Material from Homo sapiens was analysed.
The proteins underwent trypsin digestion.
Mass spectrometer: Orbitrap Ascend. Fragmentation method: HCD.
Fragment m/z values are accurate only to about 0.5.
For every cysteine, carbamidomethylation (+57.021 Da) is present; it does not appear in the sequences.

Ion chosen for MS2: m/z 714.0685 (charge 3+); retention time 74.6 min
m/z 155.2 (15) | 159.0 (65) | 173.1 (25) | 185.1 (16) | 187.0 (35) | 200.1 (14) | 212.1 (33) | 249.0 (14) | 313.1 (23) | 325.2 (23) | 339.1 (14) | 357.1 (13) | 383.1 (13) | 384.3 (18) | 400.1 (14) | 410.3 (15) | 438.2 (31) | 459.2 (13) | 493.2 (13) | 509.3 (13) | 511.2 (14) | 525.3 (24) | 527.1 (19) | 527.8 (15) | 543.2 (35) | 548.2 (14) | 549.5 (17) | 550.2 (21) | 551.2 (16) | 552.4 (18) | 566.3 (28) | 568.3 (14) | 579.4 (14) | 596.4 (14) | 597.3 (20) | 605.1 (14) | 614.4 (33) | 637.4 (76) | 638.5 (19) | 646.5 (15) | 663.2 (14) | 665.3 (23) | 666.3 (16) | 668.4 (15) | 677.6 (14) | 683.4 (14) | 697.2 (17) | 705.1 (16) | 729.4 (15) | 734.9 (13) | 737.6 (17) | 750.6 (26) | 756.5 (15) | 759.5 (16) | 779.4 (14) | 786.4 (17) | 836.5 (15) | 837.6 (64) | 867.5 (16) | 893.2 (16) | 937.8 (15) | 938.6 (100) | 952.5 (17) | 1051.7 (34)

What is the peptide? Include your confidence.
#1 SVENLATATTTLTSLAQLLGK(+8.01), 99%

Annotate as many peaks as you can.
y9+ (938.6), y6+ (637.4), a2+ (159.0), y8+ (837.6), b2+ (187.0), b5+ (543.2), y10+ (1051.7), y2+ (212.1), b6+ (614.4), y4+ (438.2), y5+ (566.3), y7+ (750.6), y3+ (325.2), y6+ isotope (638.5), b8+ (786.4), y1+ (155.2)

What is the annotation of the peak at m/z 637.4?
The signal at m/z 637.4 is annotated y6+: the last 6 residues (AQLLGK), charge 1+.

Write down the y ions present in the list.
y1, y2, y3, y4, y5, y6, y7, y8, y9 and y10.

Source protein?
GPI-anchor transamidase component PIGS (PIGS, Q96S52), residues 431 to 451.